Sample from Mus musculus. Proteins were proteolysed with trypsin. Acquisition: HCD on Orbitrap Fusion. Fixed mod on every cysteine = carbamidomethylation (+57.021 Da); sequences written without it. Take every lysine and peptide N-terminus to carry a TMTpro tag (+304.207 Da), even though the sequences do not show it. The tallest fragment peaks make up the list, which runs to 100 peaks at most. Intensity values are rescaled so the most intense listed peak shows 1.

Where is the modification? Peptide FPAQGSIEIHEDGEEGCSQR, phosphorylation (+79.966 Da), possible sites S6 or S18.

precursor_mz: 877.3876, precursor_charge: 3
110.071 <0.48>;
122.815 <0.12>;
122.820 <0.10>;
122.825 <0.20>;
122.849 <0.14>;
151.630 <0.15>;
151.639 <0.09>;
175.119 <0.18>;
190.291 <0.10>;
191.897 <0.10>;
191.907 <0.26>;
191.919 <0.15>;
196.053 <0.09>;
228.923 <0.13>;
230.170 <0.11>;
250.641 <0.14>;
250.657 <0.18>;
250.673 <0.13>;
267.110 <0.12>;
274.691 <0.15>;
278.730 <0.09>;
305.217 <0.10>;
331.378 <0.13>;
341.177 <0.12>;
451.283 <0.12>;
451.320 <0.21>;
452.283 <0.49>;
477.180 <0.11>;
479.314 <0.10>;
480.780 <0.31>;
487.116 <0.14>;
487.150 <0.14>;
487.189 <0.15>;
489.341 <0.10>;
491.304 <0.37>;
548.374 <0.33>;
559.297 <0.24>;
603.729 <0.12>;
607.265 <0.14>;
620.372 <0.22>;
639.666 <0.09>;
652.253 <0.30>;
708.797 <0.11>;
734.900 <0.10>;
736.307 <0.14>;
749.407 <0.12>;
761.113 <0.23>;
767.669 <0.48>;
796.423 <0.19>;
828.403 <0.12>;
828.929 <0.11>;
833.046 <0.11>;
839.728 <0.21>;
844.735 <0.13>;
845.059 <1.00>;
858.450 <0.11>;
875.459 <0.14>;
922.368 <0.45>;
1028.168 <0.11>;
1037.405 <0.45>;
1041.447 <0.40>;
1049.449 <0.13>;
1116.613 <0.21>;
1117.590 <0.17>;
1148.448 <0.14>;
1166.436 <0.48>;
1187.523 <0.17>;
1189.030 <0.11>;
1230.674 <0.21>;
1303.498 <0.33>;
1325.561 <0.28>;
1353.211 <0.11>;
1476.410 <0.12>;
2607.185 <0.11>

The modification sits at S6, so the peptide is FPAQGS[+79.9663]IEIHEDGEEGCSQR. Evidence: y8 at 922.368, y9 at 1037.405 and y10 at 1166.436. Fits S6. Does not fit S18.

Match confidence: high
Peak assignments: imm H 110.071; y1 175.119; y4-NH3^2 267.110; intact tag 305.217; b1 452.283; y5 607.265; b3 620.372; y11^2 652.253; y12^2 708.797; y6 736.307; prec-H3PO4^3 844.735; y8 922.368; y9 1037.405; b8-H3PO4 1116.613; y10 1166.436; y11 1303.498